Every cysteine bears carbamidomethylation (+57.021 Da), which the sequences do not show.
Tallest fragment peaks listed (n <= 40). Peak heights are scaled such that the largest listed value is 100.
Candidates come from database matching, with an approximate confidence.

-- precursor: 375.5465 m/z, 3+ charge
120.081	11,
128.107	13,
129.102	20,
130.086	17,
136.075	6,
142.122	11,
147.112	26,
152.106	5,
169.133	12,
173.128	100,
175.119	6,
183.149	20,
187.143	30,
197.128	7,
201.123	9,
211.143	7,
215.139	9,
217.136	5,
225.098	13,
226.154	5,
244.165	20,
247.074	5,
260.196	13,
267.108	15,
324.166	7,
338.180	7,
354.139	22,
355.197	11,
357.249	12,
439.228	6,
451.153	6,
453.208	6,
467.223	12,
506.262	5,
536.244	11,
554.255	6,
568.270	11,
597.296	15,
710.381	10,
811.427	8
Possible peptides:
1. SILTLSHEPK (99%)
Elemental formula: C50H85N13O16
Theoretical neutral mass: 1123.6237 Da
Intensity explained: 67%
Backbone bonds with an ion: 6 of 9
Organism: Mus musculus
Peak identities:
120.081	11 <?>,
128.107	13 <?>,
129.102	20 <y1-H2O>,
130.086	17 <y1-NH3>,
136.075	6 <?>,
142.122	11 <?>,
147.112	26 <y1>,
152.106	5 <?>,
169.133	12 <?>,
173.128	100 <a2>,
175.119	6 <?>,
183.149	20 <?>,
187.143	30 <int LT-CO>,
197.128	7 <int LT-H2O>,
201.123	9 <b2>,
211.143	7 <?>,
215.139	9 <int LT>,
217.136	5 <?>,
225.098	13 <int SH>,
226.154	5 <y2-H2O>,
244.165	20 <y2>,
247.074	5 <?>,
260.196	13 <?>,
267.108	15 <int HE>,
324.166	7 <?>,
338.180	7 <int LSH>,
354.139	22 <int SHE>,
355.197	11 <y3-H2O>,
357.249	12 <?>,
439.228	6 <int TLSH>,
451.153	6 <?>,
453.208	6 <?>,
467.223	12 <int LSHE>,
506.262	5 <?>,
536.244	11 <?>,
554.255	6 <?>,
568.270	11 <?>,
597.296	15 <y5>,
710.381	10 <y6>,
811.427	8 <y7>
Looks chimeric with: SVHETVLPIK/3 at m/z 374.89, with y2 260.196, b3 324.166, y3 357.249, b4 453.208, b5 554.255

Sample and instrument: Sample: Mus musculus. Recorded for this sample: material: male germ cells; fraction: fraction 3. Enzyme: trypsin. The instrument in this experiment was Q Exactive HF; ions were fragmented by HCD.